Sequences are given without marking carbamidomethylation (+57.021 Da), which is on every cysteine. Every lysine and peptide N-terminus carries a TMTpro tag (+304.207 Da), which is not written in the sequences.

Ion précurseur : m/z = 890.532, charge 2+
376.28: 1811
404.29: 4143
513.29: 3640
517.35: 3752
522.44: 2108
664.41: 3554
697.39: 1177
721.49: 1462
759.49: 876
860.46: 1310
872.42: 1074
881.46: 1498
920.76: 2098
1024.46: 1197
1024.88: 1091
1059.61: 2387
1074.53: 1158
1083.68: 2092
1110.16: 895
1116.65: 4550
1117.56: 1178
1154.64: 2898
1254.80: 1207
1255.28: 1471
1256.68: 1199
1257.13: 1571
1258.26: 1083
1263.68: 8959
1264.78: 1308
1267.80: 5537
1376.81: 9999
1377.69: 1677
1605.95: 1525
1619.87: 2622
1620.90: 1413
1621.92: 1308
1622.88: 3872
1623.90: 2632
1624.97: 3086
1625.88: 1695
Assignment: VIFGPAGHALPQLR, near certain
Mods: only the fixed ones | Monoisotopic mass: 1779.0480 Da | Bonds covered: 8 of 13 | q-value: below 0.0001 | Order not fixed by the main ion series: P5-H8, P11-L13
Matched peaks:
* 376.28 = a1
* 404.29 = b1
* 513.29 = y4
* 517.35 = b2
* 664.41 = b3
* 697.39 = y6
* 721.49 = b4
* 881.46 = precursor-18(2+)
* 1059.61 = y10
* 1083.68 = b8
* 1116.65 = y11
* 1117.56 = y11 isotope
* 1154.64 = b9
* 1263.68 = y12
* 1264.78 = y12 isotope
* 1267.80 = b10
* 1376.81 = y13
* 1377.69 = y13 isotope
* 1605.95 = b13

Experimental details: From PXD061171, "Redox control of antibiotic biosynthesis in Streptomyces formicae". The biological material was derived from Streptomyces formicae. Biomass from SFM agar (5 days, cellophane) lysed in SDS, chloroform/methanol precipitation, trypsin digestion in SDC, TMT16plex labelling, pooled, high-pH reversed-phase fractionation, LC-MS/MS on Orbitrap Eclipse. Experimental condition: material: whole-cell biomass; medium: SFM agar; time: 5 days growth. Digested with trypsin. The instrument in this experiment was Orbitrap Eclipse; ions were fragmented by CID. Fragments were measured at unit resolution, so match them within 0.5 m/z.